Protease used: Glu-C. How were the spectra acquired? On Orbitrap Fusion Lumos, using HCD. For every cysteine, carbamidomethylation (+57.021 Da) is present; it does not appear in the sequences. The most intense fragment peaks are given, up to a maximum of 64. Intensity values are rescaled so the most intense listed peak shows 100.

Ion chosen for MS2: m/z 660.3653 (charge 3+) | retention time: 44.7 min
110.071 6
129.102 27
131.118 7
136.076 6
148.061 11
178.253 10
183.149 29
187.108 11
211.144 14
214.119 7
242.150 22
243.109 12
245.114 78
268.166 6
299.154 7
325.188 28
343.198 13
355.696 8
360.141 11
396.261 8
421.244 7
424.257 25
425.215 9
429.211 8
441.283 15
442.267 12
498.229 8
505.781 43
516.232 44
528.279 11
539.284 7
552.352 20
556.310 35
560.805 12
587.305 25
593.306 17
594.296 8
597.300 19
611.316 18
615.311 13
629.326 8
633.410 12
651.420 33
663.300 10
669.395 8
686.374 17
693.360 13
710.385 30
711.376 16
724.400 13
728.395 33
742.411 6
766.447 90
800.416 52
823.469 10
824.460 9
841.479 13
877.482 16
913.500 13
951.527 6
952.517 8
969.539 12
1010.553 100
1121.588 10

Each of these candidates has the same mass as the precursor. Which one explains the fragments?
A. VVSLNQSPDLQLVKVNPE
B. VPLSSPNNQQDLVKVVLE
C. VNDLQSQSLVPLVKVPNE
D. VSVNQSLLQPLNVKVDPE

D: VSVNQSLLQPLNVKVDPE. Totals of matched b and y ions: 4 for A, 1 for B, 3 for C and 15 for D.

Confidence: 99%
Assigned peaks:
148.061 → y1
183.149 → int PL-CO
187.108 → b2
211.144 → int PL
214.119 → int VN
242.150 → int LQ
243.109 → int NQ
245.114 → y2
268.166 → b3-H2O
325.188 → int PLN
343.198 → int KVD
360.141 → y3
424.257 → int PLNV
429.211 → int SVNQ
441.283 → int NVKV
442.267 → int QSLL
505.781 → y9^2+
528.279 → b5
552.352 → int PLNVK
560.805 → y10-H2O^2+
587.305 → y5
597.300 → b6-H2O
615.311 → b6
651.420 → int PLNVKV
686.374 → y6
710.385 → b7-H2O
728.395 → b7
800.416 → y7
823.469 → b8-H2O
824.460 → b8-NH3
841.479 → b8
913.500 → y8
951.527 → b9-H2O
952.517 → b9-NH3
969.539 → b9
1010.553 → y9
1121.588 → y10-NH3